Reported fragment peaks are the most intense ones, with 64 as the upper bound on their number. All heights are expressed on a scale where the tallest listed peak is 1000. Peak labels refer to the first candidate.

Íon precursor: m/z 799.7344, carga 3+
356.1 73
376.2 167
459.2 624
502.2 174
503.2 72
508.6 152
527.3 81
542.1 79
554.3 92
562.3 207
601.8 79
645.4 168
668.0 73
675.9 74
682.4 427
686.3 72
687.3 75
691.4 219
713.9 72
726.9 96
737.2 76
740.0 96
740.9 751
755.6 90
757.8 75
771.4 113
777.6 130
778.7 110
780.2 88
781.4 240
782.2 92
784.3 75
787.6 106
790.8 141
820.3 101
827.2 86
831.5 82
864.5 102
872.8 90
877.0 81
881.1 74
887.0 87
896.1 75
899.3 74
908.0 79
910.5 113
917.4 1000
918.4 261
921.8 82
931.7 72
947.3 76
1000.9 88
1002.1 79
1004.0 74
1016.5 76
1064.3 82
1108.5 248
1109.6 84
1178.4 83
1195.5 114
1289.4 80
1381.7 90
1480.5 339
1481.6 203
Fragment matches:
376.2,y1
459.2,y6²⁺
508.6,y7²⁺
527.3,b5
562.3,y3
601.8,y8²⁺
645.4,y9²⁺
682.4,b13-H2O²⁺
687.3,b6
691.4,y4
740.9,b14²⁺
820.3,y5
827.2,y13²⁺
917.4,y6
1000.9,y16²⁺
1016.5,y7
1064.3,y17²⁺
1108.5,b11
1109.6,b11+i
1195.5,b12
1381.7,b13
1480.5,b14
1481.6,b14+i
Candidate: VAVQEC[+57.0215]GPPAVSWVPEEGEK[+229.1629]
Match confidence: confident, 99%
Calculated mass: 2396.1885 Da
Mass error: -3.0 ppm
Intensity explained: 58%
Cleavages seen: 13 of 19
Residues whose order the peaks leave open: V1-V3, P8-V11, G18-E19

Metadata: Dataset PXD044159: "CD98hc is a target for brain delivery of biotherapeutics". The sample was taken from Homo sapiens. Digestion: trypsin. Spectra were acquired by CID fragmentation; the instrument was Orbitrap Fusion. Low-resolution MS/MS; allow 0.5 m/z on fragment masses.